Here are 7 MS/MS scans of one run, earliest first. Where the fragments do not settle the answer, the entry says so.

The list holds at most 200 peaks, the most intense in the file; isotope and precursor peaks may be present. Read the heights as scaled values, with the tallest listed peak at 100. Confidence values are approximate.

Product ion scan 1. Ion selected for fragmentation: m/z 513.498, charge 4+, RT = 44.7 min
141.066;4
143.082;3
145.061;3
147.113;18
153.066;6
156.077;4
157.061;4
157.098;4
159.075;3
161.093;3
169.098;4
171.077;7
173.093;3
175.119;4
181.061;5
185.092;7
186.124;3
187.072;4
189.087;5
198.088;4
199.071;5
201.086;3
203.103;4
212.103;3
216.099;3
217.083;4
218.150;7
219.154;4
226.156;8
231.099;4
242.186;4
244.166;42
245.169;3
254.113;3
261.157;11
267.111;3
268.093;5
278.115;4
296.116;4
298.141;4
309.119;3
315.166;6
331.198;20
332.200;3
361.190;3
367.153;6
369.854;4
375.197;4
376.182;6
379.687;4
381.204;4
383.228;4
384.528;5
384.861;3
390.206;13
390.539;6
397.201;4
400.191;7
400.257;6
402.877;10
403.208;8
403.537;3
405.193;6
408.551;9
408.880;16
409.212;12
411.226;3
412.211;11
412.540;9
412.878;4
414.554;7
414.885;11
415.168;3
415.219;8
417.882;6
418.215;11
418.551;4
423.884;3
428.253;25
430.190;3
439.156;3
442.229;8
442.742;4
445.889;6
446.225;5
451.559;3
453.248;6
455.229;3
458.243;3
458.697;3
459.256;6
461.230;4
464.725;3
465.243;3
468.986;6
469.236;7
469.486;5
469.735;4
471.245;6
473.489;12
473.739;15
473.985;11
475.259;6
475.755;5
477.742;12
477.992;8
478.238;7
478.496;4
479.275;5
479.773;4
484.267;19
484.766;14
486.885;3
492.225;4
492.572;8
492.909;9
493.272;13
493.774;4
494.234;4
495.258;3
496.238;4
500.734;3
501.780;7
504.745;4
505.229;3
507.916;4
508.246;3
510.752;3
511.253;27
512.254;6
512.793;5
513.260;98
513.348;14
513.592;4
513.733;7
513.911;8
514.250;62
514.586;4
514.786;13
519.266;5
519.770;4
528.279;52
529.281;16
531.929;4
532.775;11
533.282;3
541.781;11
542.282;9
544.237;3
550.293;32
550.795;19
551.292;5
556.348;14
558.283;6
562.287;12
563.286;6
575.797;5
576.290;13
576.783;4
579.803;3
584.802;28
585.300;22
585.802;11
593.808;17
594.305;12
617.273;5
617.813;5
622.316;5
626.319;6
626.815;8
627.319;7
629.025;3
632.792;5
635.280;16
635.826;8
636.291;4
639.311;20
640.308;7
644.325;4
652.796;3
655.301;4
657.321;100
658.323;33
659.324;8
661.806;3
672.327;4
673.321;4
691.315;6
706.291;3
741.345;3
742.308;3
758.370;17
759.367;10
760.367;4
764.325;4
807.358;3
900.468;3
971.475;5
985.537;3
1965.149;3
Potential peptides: not identified

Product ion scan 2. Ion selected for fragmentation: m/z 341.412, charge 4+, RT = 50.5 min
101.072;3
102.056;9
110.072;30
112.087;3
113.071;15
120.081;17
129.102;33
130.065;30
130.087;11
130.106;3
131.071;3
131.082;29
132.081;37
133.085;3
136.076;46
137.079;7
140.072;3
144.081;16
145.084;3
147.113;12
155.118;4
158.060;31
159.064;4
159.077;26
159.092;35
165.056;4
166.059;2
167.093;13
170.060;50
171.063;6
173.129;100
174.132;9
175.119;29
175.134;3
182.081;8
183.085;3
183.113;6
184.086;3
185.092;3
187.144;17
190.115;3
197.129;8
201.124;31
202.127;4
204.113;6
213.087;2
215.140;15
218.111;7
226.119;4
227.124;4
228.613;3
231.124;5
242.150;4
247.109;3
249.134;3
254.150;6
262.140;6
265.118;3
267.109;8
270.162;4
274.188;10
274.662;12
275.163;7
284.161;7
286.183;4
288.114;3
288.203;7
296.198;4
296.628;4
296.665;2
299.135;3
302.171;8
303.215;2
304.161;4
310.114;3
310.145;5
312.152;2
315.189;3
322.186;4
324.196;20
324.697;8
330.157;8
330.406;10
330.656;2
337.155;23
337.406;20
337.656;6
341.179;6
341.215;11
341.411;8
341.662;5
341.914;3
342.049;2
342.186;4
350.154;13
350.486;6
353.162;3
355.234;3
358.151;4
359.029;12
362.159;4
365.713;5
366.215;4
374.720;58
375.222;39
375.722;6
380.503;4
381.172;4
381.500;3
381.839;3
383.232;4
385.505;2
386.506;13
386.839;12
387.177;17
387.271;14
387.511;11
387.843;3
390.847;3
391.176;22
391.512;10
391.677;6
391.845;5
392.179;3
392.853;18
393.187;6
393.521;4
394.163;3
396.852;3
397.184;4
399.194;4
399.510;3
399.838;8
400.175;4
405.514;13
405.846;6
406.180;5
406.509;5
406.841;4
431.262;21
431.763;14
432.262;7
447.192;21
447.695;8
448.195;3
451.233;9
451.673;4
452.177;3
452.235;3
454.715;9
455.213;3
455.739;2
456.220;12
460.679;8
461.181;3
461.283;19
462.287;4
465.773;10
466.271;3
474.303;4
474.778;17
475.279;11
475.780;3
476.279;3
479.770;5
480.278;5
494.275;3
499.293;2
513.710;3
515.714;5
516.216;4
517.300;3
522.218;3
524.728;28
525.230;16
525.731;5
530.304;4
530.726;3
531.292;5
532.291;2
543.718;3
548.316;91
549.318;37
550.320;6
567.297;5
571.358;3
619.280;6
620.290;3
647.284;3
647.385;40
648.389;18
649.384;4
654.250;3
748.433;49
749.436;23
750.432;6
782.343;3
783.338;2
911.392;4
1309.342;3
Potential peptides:
  WKHEYYH[Carbamidomethyl]DK | likely
Identified fragments: 102.056 immonium E, 110.072 immonium H, 129.102 y(1)-H2O, 130.087 y(1)-NH3, 130.106 y(1)-H2O 13C, 136.076 immonium Y, 137.079 immonium Y 13C, 147.113 y(1), 159.092 immonium W, 218.111 b(3)-NH3++, 228.613 y(3)++, 262.140 y(2), 310.145 y(4)++, 337.155 precursor-NH3++++, 337.406 precursor-NH3++++ 13C, 337.656 precursor-NH3++++ 13C2, 341.411 precursor++++, 341.662 precursor++++ 13C, 341.914 precursor++++ 13C2, 350.154 y(7)+++, 350.486 y(7)+++ 13C, 392.853 y(8)+++, 393.187 y(8)+++ 13C, 393.521 y(8)+++ 13C2, 447.192 y(6)-H2O++, 447.695 y(6)-H2O++ 13C, 448.195 y(6)-H2O++ 13C2, 456.220 y(3), 524.728 y(7)++, 525.230 y(7)++ 13C, 525.731 y(7)++ 13C2, 619.280 y(4), 782.343 y(5), 911.392 y(6)

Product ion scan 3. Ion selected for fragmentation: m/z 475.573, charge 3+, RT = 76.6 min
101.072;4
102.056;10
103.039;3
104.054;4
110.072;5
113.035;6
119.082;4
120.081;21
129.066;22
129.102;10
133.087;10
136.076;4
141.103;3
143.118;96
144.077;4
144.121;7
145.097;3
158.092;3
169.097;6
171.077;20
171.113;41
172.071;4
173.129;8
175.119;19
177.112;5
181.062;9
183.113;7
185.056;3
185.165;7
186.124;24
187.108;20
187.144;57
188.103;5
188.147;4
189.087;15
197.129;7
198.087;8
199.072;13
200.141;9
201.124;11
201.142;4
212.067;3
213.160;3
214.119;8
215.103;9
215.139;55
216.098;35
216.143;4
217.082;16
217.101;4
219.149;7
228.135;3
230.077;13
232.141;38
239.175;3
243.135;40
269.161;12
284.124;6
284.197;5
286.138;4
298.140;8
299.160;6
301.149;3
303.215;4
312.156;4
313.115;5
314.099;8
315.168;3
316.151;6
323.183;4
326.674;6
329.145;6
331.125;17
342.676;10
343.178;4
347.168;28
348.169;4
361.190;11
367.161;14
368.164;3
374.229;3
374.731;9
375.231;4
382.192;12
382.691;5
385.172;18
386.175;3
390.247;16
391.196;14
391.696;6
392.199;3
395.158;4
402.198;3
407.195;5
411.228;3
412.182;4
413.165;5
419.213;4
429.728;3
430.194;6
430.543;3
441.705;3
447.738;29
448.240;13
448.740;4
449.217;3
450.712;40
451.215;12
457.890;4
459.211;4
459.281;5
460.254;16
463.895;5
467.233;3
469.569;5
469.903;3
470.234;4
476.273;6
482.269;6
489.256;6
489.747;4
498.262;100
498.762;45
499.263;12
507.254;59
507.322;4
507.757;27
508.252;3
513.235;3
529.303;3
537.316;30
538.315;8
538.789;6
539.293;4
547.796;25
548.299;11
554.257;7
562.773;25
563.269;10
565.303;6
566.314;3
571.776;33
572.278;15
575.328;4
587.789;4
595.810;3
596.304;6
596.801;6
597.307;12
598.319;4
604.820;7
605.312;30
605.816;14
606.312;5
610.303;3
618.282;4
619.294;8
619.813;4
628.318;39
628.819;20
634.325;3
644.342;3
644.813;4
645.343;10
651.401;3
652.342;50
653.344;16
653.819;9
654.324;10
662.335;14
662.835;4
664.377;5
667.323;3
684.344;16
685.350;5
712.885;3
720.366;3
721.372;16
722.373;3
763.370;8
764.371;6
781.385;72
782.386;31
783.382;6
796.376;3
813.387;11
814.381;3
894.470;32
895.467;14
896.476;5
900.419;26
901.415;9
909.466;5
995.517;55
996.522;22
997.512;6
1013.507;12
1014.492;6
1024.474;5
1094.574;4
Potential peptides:
  TNN[Deamidated]VTLEDFSKR | probable
  TN[Deamidated]NVTLEDFSKR | unlikely
Identified fragments under the best match: 102.056 immonium E, 120.081 immonium F, 158.092 y(1)-NH3, 175.119 y(1), 188.103 a(2), 198.087 b(2)-H2O, 199.072 b(2)-NH3, 216.098 b(2), 217.101 b(2) 13C, 269.161 y(4)++, 298.140 internal-N[Deamidated]VT-H2O, 303.215 y(2), 313.115 b(3)-H2O, 314.099 b(3)-NH3, 316.151 internal-N[Deamidated]VT, 326.674 y(5)++, 329.145 internal-NN[Deamidated]V, 331.125 b(3), 382.192 y(6)-H2O++, 382.691 y(6)-H2O++ 13C, 390.247 y(3), 391.196 y(6)++, 391.696 y(6)++ 13C, 392.199 y(6)++ 13C2, 402.198 a(4), 412.182 b(4)-H2O, 413.165 b(4)-NH3, 430.194 b(4), 447.738 y(7)++, 448.240 y(7)++ 13C, 448.740 y(7)++ 13C2, 459.211 internal-TLED, 469.569 precursor-H2O+++, 469.903 precursor-H2O+++ 13C, 470.234 precursor-H2O+++ 13C2, 489.256 y(8)-H2O++, 489.747 y(8)-NH3++, 498.262 y(8)++, 498.762 y(8)++ 13C, 499.263 y(8)++ 13C2, 513.235 b(5)-H2O, 537.316 y(4), 538.315 y(4) 13C, 538.789 y(9)-H2O++, 539.293 y(9)-H2O++ 13C, 547.796 y(9)++, 548.299 y(9)++ 13C, 596.304 y(10)-H2O++, 596.801 y(10)-NH3++, 605.312 y(10)++, 605.816 y(10)++ 13C, 606.312 y(10)++ 13C2, 652.342 y(5), 653.344 y(5) 13C, 653.819 y(11)-NH3++, 654.324 y(11)-NH3++ 13C, 662.335 y(11)++, 662.835 y(11)++ 13C, 763.370 y(6)-H2O, 764.371 y(6)-H2O 13C, 781.385 y(6), 782.386 y(6) 13C, 894.470 y(7), 895.467 y(7) 13C, 896.476 y(7) 13C2, 995.517 y(8), 996.522 y(8) 13C

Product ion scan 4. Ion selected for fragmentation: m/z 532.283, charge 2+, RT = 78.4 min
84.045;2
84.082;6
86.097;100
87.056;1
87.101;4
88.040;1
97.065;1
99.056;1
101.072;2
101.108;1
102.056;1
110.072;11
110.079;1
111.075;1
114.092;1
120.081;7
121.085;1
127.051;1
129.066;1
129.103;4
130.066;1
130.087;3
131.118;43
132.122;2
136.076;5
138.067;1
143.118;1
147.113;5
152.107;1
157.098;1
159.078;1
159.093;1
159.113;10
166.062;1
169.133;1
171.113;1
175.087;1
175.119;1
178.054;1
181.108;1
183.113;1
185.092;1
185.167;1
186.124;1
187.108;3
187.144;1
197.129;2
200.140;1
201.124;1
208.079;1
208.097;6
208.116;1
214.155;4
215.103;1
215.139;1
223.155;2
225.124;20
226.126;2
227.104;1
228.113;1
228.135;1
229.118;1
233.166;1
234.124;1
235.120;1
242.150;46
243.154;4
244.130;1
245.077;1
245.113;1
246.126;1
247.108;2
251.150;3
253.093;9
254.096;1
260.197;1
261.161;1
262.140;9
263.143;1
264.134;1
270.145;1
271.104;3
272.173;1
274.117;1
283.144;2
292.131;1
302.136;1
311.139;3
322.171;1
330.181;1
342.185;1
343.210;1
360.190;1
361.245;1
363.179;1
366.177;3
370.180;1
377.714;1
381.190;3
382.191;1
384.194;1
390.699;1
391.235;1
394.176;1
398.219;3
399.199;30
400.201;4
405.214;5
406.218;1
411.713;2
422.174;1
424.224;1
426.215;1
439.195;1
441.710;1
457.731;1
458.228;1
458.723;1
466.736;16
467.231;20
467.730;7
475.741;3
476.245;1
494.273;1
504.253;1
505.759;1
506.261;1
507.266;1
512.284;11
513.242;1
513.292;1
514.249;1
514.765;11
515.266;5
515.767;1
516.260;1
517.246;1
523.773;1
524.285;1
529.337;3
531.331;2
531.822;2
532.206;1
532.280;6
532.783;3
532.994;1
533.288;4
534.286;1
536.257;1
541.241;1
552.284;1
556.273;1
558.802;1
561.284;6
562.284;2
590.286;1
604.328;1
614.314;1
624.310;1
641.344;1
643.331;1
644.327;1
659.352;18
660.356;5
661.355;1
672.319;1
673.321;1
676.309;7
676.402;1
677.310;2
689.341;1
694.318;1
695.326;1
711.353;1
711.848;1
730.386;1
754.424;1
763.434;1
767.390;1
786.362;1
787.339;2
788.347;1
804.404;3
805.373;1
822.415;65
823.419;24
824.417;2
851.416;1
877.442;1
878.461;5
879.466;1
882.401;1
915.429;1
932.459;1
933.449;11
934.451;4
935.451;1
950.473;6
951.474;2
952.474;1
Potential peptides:
  LQYFIHDK | confident
Identified fragments: 84.045 immonium Q-NH3, 84.082 immonium K-NH3, 86.097 immonium L/I, 87.101 immonium L/I 13C, 88.040 immonium D, 101.072 immonium Q, 101.108 immonium K, 110.072 immonium H, 111.075 immonium H 13C, 120.081 immonium F, 121.085 immonium F 13C, 129.103 y(1)-H2O, 130.087 y(1)-NH3, 136.076 immonium Y, 147.113 y(1), 214.155 a(2), 223.155 internal-IH-CO, 225.124 b(2)-NH3, 226.126 b(2)-NH3 13C, 233.166 internal-FI-CO, 242.150 b(2), 243.154 b(2) 13C, 244.130 y(2)-H2O, 245.113 y(2)-NH3, 251.150 internal-IH, 253.093 internal-HD, 254.096 internal-HD 13C, 261.161 internal-FI, 262.140 y(2), 263.143 y(2) 13C, 264.134 internal-QY-CO, 283.144 internal-YF-CO, 292.131 internal-QY, 311.139 internal-YF, 330.181 y(5)++, 366.177 internal-IHD, 381.190 y(3)-H2O, 382.191 y(3)-H2O 13C, 398.219 internal-FIH, 399.199 y(3), 400.201 y(3) 13C, 405.214 b(3), 406.218 b(3) 13C, 411.713 y(6)++, 424.224 internal-YFI, 439.195 internal-QYF, 466.736 y(7)-H2O++, 467.231 y(7)-NH3++, 467.730 y(7)-NH3++ 13C, 475.741 y(7)++, 476.245 y(7)++ 13C, 494.273 y(4)-H2O, 512.284 y(4), 523.773 precursor-NH3++, 524.285 a(4), 532.280 precursor++, 532.783 precursor++ 13C, 533.288 precursor++ 13C2, 552.284 b(4), 561.284 internal-YFIH, 562.284 internal-YFIH 13C, 641.344 y(5)-H2O, 659.352 y(5), 660.356 y(5) 13C, 661.355 y(5) 13C2, 804.404 y(6)-H2O, 822.415 y(6), 823.419 y(6) 13C, 824.417 y(6) 13C2, 932.459 y(7)-H2O, 933.449 y(7)-NH3, 934.451 y(7)-NH3 13C, 935.451 y(7)-NH3 13C2, 950.473 y(7), 951.474 y(7) 13C, 952.474 y(7) 13C2

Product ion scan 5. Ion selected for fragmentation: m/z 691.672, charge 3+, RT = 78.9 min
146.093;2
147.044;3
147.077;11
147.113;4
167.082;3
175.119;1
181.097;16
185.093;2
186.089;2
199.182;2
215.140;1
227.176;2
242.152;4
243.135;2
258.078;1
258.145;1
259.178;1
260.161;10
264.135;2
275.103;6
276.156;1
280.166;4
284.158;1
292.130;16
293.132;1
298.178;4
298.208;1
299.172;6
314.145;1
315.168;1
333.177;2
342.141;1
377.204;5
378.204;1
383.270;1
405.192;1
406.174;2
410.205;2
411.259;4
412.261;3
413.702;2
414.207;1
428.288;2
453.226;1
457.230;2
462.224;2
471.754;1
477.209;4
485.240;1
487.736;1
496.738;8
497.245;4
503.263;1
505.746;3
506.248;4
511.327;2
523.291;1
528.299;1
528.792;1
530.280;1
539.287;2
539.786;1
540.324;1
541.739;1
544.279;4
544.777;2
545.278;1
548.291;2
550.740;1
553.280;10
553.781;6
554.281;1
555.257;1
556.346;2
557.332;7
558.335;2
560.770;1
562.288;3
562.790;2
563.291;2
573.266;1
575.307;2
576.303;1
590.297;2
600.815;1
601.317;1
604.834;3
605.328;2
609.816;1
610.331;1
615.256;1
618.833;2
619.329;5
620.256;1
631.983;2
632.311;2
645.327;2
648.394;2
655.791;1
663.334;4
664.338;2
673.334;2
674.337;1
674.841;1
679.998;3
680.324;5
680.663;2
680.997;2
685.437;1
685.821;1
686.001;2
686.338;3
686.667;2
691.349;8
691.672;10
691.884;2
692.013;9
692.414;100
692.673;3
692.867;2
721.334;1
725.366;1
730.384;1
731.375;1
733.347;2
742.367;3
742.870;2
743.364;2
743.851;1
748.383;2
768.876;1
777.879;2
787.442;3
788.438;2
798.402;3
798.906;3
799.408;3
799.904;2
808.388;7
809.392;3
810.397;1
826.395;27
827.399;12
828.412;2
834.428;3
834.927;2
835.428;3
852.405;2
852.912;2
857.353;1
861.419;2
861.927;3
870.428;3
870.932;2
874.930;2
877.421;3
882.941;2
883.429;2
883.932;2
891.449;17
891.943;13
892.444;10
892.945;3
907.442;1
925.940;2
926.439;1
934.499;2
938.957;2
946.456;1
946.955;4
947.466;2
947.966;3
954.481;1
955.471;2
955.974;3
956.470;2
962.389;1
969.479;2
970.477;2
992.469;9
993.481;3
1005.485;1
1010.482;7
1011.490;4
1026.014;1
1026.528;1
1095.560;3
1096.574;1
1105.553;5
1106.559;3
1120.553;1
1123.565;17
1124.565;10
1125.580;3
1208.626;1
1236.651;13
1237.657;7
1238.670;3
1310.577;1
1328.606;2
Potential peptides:
  YQNAIIVEDKEELETEK with a sodium ion in place of a proton (+21.982 Da); the site is not settled | probable
Identified fragments: 147.113 y(1), 258.145 y(2)-H2O, 264.135 a(2), 275.103 b(2)-NH3, 276.156 y(2), 292.130 b(2), 293.132 b(2) 13C, 299.172 internal-NAI, 314.145 internal-QNA, 377.204 y(3), 378.204 y(3) 13C, 406.174 b(3), 477.209 b(4), 503.263 y(8)++, 506.248 y(4), 560.770 y(9)++, 573.266 b(5)-NH3, 590.297 b(5), 619.329 y(5), 663.334 b(11)++, 685.821 y(11)++, 686.001 precursor-NH3+++, 686.338 b(6)-NH3, 691.672 precursor+++, 733.347 y(12)-H2O++, 742.367 y(12)++, 742.870 y(12)++ 13C, 748.383 y(6), 834.428 y(14)++, 834.927 y(14)++ 13C, 835.428 y(14)++ 13C2, 877.421 y(7), 882.941 y(15)-NH3++, 891.449 y(15)++, 891.943 y(15)++ 13C, 892.444 y(15)++ 13C2, 892.945 y(15)++ 13C3, 946.456 y(16)-H2O++, 946.955 y(16)-NH3++, 955.471 y(16)++, 955.974 y(16)++ 13C, 956.470 y(16)++ 13C2, 1120.553 y(9)

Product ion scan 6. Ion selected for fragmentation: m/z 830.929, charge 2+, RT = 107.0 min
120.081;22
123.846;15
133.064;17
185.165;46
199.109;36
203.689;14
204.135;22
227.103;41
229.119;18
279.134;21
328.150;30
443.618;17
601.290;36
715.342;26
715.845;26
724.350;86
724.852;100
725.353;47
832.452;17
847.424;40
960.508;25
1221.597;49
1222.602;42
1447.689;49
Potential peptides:
  VLPETC[Carbamidomethyl]LFVSYFGK isolated at M+1 | probable
Identified fragments: 120.081 immonium F, 185.165 a(2), 199.109 internal-PE-CO, 204.135 y(2), 227.103 internal-PE, 328.150 internal-PET, 601.290 y(5), 715.342 y(12)-H2O++, 715.845 y(12)-NH3++, 724.350 y(12)++, 724.852 y(12)++ 13C, 725.353 y(12)++ 13C2, 847.424 y(7), 960.508 y(8), 1221.597 y(10), 1222.602 y(10) 13C, 1447.689 y(12)

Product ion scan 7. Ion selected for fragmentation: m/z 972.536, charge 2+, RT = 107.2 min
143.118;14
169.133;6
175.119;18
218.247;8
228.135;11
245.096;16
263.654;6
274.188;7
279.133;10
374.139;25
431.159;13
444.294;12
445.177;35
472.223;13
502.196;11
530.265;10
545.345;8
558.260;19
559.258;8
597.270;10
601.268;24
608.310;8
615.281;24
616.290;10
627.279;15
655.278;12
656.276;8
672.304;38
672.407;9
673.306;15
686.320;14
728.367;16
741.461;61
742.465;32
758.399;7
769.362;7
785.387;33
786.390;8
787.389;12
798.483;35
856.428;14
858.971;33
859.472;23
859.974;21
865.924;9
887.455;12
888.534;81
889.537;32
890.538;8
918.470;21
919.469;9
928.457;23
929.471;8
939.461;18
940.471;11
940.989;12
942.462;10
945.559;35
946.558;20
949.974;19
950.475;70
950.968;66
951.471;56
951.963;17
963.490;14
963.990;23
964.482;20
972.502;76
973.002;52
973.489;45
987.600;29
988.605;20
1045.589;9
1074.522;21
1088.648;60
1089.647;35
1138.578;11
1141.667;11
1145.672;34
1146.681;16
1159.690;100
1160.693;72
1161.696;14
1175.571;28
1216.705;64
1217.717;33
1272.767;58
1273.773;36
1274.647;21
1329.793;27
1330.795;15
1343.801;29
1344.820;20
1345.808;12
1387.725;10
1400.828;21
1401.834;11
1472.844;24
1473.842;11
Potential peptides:
  [Carbamidomethyl]-IGPM[Oxidation]EAIATVFPVTGLVR | likely
Identified fragments: 143.118 a(1), 175.119 y(1), 228.135 b(2), 245.096 internal-PM[Oxidation], 274.188 y(2), 374.139 internal-PM[Oxidation]E, 431.159 internal-GPM[Oxidation]E, 444.294 y(4), 445.177 internal-PM[Oxidation]EA, 472.223 b(4), 545.345 y(5), 558.260 internal-PM[Oxidation]EAI, 559.258 internal-PM[Oxidation]EAI 13C, 601.268 b(5), 672.304 b(6), 672.407 y(13)++, 673.306 b(6) 13C, 741.461 y(7), 742.465 y(7) 13C, 785.387 b(7), 786.390 b(7) 13C, 856.428 b(8), 858.971 y(16)++, 859.472 y(16)++ 13C, 859.974 y(16)++ 13C2, 888.534 y(8), 889.537 y(8) 13C, 890.538 y(8) 13C2, 939.461 b(9)-H2O, 940.471 b(9)-H2O 13C, 987.600 y(9), 988.605 y(9) 13C, 1088.648 y(10), 1089.647 y(10) 13C, 1141.667 y(11)-H2O, 1159.690 y(11), 1160.693 y(11) 13C, 1161.696 y(11) 13C2, 1272.767 y(12), 1273.773 y(12) 13C, 1343.801 y(13), 1472.844 y(14), 1473.842 y(14) 13C

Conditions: Organism of origin: Saccharomyces cerevisiae. Digest: trypsin. Recorded with HCD fragmentation (instrument: Q Exactive).